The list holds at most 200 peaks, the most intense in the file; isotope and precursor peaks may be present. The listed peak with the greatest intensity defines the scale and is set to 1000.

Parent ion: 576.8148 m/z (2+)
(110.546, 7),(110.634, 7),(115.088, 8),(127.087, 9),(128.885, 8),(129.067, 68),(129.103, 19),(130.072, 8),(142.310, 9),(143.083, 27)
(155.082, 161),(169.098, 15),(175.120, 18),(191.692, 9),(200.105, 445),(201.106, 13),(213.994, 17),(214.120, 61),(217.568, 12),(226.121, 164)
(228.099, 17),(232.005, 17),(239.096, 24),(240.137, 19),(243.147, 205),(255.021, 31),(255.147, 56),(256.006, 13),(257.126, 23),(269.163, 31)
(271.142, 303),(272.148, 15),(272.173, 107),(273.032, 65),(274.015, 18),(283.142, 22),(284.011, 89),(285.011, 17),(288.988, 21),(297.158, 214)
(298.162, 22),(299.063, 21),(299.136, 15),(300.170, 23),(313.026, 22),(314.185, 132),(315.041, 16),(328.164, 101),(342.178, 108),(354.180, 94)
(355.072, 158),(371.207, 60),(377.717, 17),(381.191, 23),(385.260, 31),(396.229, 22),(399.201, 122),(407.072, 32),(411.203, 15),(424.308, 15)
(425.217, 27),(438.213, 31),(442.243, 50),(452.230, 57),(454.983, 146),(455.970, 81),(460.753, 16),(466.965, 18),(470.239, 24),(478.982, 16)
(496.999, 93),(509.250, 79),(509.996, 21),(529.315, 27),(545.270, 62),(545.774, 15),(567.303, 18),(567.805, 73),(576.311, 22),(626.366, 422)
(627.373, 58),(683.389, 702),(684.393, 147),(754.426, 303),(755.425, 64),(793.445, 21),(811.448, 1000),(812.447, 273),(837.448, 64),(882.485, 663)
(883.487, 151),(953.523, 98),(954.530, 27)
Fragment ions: 115.088 = internal-AA-CO, 127.087 = internal-GP-CO, 129.067 = b2, 130.072 = b2 13C, 143.083 = internal-AA, 155.082 = internal-GP, 175.120 = y1, 200.105 = b3, 201.106 = b3 13C, 214.120 = internal-AAA, 226.121 = internal-AGP, 243.147 = a4, 255.147 = y2-NH3, 257.126 = internal-AGAG, 271.142 = b4, 272.148 = b4 13C, 272.173 = y2, 283.142 = internal-GAGP, 299.136 = internal-GPGS, 314.185 = a5, 342.178 = b5, 371.207 = a6, 377.717 = y8^2, 381.191 = b6-H2O, 385.260 = y3, 399.201 = b6, 442.243 = a7, 452.230 = b7-H2O, 470.239 = b7, 509.250 = b8-H2O, 529.315 = y5, 567.805 = precursor-H2O^2, 626.366 = y6, 627.373 = y6 13C, 683.389 = y7, 684.393 = y7 13C, 754.426 = y8, 755.425 = y8 13C, 793.445 = y9-H2O, 811.448 = y9, 812.447 = y9 13C, 882.485 = y10, 883.487 = y10 13C, 953.523 = y11, 954.530 = y11 13C
Candidates:
#1 AGAAAGAGPGSLPR, confident, 99%
Mass error: +9.0 ppm
Matched intensity: 78%
Protein's organism: Homo sapiens
Observed mass: 1151.615 Da
Order not shown by the fragments: A1-G2, G10-S11

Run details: Sample source (organism): Homo sapiens. Fragmentation by HCD.